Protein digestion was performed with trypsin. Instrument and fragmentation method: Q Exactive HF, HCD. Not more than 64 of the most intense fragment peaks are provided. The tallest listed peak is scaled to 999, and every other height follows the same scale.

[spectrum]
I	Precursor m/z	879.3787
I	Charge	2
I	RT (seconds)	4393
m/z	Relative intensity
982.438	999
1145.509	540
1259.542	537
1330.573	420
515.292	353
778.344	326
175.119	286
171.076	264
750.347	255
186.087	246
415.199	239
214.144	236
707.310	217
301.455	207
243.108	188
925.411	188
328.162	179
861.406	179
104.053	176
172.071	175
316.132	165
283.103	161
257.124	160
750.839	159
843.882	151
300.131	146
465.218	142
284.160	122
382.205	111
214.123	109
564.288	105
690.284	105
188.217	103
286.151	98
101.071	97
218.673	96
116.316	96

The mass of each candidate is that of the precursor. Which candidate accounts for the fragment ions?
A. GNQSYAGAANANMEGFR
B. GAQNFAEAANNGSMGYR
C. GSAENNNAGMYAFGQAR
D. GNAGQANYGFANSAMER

Answer: D

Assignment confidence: fairly high
Explained peaks: 982.438: y9 | 1145.509: y10 | 1259.542: y11 | 1330.573: y12 | 778.344: y7 | 175.119: y1 | 186.087: int. NA | 707.310: y6 | 243.108: b3 | 925.411: y8 | 328.162: int. AGQA | 104.053: imm(M) | 172.071: b2 | 283.103: b4-NH3 | 257.124: int. AGQ | 300.131: b4 | 690.284: y6-NH3 | 286.151: y2-H2O | 101.071: imm(Q)